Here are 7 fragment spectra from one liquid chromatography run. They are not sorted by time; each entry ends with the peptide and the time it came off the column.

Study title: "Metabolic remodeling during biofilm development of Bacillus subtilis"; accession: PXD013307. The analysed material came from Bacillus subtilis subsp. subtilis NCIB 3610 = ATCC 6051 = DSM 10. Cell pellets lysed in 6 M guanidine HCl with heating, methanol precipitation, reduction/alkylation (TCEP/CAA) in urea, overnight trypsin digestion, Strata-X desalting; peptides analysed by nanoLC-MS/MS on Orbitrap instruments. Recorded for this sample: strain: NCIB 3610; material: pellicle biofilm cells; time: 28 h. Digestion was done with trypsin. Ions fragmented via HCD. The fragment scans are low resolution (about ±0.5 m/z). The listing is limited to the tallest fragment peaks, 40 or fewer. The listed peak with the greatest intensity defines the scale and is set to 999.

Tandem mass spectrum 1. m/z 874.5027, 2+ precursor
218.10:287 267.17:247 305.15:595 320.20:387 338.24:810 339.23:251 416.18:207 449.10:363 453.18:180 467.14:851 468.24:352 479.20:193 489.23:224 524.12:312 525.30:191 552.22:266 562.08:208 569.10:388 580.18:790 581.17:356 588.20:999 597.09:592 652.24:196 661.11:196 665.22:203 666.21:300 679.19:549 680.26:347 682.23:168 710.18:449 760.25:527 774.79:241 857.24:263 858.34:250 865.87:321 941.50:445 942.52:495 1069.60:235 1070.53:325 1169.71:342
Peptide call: EAHELVKPILEAISAK
Conf.: 99%
Alternatives: none in contention
Assigned peaks:
218.10 287 y2
267.17 247 ?
305.15 595 y3
320.20 387 ?
338.24 810 b3
339.23 251 ?
416.18 207 ?
449.10 363 b4-H2O
453.18 180 b8++
467.14 851 b4
468.24 352 b4 isotope
479.20 193 ?
489.23 224 y5
524.12 312 ?
525.30 191 ?
552.22 266 a5
562.08 208 b5-H2O
569.10 388 ?
580.18 790 b5
581.17 356 b5 isotope
588.20 999 ?
597.09 592 ?
652.24 196 ?
661.11 196 ?
665.22 203 ?
666.21 300 ?
679.19 549 b6
680.26 347 ?
682.23 168 ?
710.18 449 ?
760.25 527 ?
774.79 241 y14++
857.24 263 ?
858.34 250 ?
865.87 321 ?
941.50 445 y9
942.52 495 ?
1069.60 235 y10
1070.53 325 ?
1169.71 342 ?
Recorded at 43.3 min

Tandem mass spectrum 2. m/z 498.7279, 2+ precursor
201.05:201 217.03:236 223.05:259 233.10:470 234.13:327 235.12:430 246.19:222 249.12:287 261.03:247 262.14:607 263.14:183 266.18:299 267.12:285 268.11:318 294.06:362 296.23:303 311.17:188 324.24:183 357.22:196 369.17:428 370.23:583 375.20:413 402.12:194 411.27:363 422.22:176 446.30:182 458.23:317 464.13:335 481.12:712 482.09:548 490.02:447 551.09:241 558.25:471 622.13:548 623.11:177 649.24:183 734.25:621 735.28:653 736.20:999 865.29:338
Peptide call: M[+15.9949]NIAEQM[+15.9949]K
Conf.: 98%
Alternatives: none in contention
Assigned peaks:
201.05 201 ?
217.03 236 ?
223.05 259 ?
233.10 470 ?
234.13 327 ?
235.12 430 ?
246.19 222 ?
249.12 287 ?
261.03 247 ?
262.14 607 b2
263.14 183 ?
266.18 299 ?
267.12 285 ?
268.11 318 ?
294.06 362 y2
296.23 303 ?
311.17 188 ?
324.24 183 ?
357.22 196 b3-H2O
369.17 428 ?
370.23 583 ?
375.20 413 b3
402.12 194 ?
411.27 363 ?
422.22 176 y3
446.30 182 b4
458.23 317 ?
464.13 335 ?
481.12 712 ?
482.09 548 ?
490.02 447 precursor-H2O++
551.09 241 y4
558.25 471 ?
622.13 548 y5
623.11 177 y5 isotope
649.24 183 ?
734.25 621 ?
735.28 653 y6
736.20 999 ?
865.29 338 ?
Recorded at 27.1 min

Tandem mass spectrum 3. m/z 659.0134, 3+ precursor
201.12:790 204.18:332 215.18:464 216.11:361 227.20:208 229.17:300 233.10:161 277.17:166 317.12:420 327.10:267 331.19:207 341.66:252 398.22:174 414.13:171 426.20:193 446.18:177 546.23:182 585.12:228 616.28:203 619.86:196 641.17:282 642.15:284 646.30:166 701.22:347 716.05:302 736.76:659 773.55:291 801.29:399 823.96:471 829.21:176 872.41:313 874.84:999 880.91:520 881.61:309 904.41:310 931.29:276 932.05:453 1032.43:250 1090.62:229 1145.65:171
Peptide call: LTNTDITALKEEAEELGK
Conf.: 99%
Alternatives: none in contention
Assigned peaks:
201.12 790 ?
204.18 332 y2
215.18 464 b2
216.11 361 ?
227.20 208 ?
229.17 300 ?
233.10 161 ?
277.17 166 ?
317.12 420 y3
327.10 267 ?
331.19 207 ?
341.66 252 ?
398.22 174 ?
414.13 171 ?
426.20 193 ?
446.18 177 y4
546.23 182 ?
585.12 228 ?
616.28 203 ?
619.86 196 ?
641.17 282 b6-NH3
642.15 284 ?
646.30 166 y6
701.22 347 b13++
716.05 302 y13++
736.76 659 ?
773.55 291 y14++
801.29 399 ?
823.96 471 y15++
829.21 176 ?
872.41 313 ?
874.84 999 ?
880.91 520 y16++
881.61 309 ?
904.41 310 y8
931.29 276 y17++
932.05 453 ?
1032.43 250 y9
1090.62 229 ?
1145.65 171 y10
Recorded at 43.8 min

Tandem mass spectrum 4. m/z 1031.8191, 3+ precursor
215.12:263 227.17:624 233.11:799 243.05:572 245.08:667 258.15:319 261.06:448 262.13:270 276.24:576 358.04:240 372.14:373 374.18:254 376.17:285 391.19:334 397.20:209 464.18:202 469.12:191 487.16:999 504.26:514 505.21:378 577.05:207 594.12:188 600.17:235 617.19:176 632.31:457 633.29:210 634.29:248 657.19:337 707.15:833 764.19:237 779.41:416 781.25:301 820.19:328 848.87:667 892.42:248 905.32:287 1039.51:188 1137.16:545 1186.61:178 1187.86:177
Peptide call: EMEDLGFSDFNLGPEPEFFLFKLDEK
Conf.: 99%
Alternatives: none in contention
Assigned peaks:
215.12 263 ?
227.17 624 ?
233.11 799 a2
243.05 572 b2-H2O
245.08 667 ?
258.15 319 y2-H2O
261.06 448 b2
262.13 270 ?
276.24 576 y2
358.04 240 ?
372.14 373 b3-H2O
374.18 254 y3-NH3
376.17 285 ?
391.19 334 y3
397.20 209 ?
464.18 202 ?
469.12 191 ?
487.16 999 b4-H2O
504.26 514 y4
505.21 378 ?
577.05 207 ?
594.12 188 y9++
600.17 235 b5-H2O
617.19 176 ?
632.31 457 y5
633.29 210 y5 isotope
634.29 248 ?
657.19 337 ?
707.15 833 y11++
764.19 237 ?
779.41 416 y6
781.25 301 ?
820.19 328 y13++
848.87 667 y14++
892.42 248 y7
905.32 287 y15++
1039.51 188 y8
1137.16 545 ?
1186.61 178 y9
1187.86 177 ?
Recorded at 68.6 min

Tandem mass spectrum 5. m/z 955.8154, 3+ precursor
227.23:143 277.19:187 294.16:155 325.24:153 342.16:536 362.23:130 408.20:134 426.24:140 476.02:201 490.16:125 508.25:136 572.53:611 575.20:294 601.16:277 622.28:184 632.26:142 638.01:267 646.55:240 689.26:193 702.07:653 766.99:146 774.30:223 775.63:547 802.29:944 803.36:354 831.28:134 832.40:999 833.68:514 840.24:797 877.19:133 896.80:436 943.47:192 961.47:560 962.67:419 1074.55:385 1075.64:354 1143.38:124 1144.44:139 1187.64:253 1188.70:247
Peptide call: SHHNVGGLPEDMQFELIEPLNTLFK
Conf.: 99%
Alternatives: none in contention
Assigned peaks:
227.23 143 ?
277.19 187 ?
294.16 155 y2
325.24 153 ?
342.16 536 ?
362.23 130 b3
408.20 134 ?
426.24 140 ?
476.02 201 b4
490.16 125 y4-H2O
508.25 136 y4
572.53 611 b11++
575.20 294 b5
601.16 277 ?
622.28 184 y5
632.26 142 b6
638.01 267 b12++
646.55 240 ?
689.26 193 b7
702.07 653 b13++
766.99 146 ?
774.30 223 a8
775.63 547 b14++
802.29 944 b8
803.36 354 b8 isotope
831.28 134 b15-NH3++ or b15-H2O++
832.40 999 y7
833.68 514 ?
840.24 797 b15++
877.19 133 ?
896.80 436 b16++
943.47 192 y8-H2O
961.47 560 y8
962.67 419 ?
1074.55 385 y9
1075.64 354 ?
1143.38 124 b11
1144.44 139 ?
1187.64 253 y10
1188.70 247 ?
Recorded at 63.2 min

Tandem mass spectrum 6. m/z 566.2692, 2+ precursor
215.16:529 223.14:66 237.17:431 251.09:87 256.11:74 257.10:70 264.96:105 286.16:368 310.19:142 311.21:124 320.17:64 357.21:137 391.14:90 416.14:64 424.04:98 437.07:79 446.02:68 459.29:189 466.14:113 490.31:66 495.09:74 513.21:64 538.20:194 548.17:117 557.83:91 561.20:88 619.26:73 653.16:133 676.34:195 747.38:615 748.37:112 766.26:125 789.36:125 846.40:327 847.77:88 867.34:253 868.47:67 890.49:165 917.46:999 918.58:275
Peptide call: TYTLDYAER
Conf.: 98%
Alternatives: none in contention
Assigned peaks:
215.16 529 ?
223.14 66 ?
237.17 431 a2
251.09 87 ?
256.11 74 ?
257.10 70 ?
264.96 105 b2
286.16 368 ?
310.19 142 ?
311.21 124 ?
320.17 64 ?
357.21 137 ?
391.14 90 ?
416.14 64 ?
424.04 98 ?
437.07 79 ?
446.02 68 ?
459.29 189 ?
466.14 113 ?
490.31 66 ?
495.09 74 ?
513.21 64 ?
538.20 194 y4
548.17 117 ?
557.83 91 ?
561.20 88 ?
619.26 73 ?
653.16 133 y5
676.34 195 ?
747.38 615 ?
748.37 112 ?
766.26 125 y6
789.36 125 ?
846.40 327 ?
847.77 88 ?
867.34 253 y7
868.47 67 y7 isotope
890.49 165 ?
917.46 999 ?
918.58 275 ?
Recorded at 29.3 min

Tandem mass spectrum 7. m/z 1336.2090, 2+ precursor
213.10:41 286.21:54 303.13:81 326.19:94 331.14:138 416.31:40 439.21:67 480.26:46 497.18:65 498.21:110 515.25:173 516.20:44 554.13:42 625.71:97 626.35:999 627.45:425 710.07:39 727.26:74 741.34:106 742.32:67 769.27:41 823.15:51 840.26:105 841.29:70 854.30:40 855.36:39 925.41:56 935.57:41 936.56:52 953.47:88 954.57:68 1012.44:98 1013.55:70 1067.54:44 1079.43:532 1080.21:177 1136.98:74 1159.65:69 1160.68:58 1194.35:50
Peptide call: ALTNDPDILLMDEAFSALDPLIRK
Conf.: 99%
Alternatives: none in contention
Assigned peaks:
213.10 41 ?
286.21 54 ?
303.13 81 y2
326.19 94 ?
331.14 138 ?
416.31 40 y3
439.21 67 ?
480.26 46 ?
497.18 65 b5-H2O
498.21 110 b5-NH3
515.25 173 b5
516.20 44 b5 isotope
554.13 42 ?
625.71 97 ?
626.35 999 y5
627.45 425 y5 isotope
710.07 39 b7-NH3
727.26 74 b7
741.34 106 y6
742.32 67 ?
769.27 41 ?
823.15 51 b8-NH3
840.26 105 b8
841.29 70 b8 isotope
854.30 40 y7
855.36 39 ?
925.41 56 ?
935.57 41 b9-H2O
936.56 52 b9-NH3
953.47 88 b9
954.57 68 b9 isotope
1012.44 98 y9
1013.55 70 y9 isotope
1067.54 44 ?
1079.43 532 y19++
1080.21 177 ?
1136.98 74 ?
1159.65 69 y10
1160.68 58 y10 isotope
1194.35 50 ?
Recorded at 73.6 min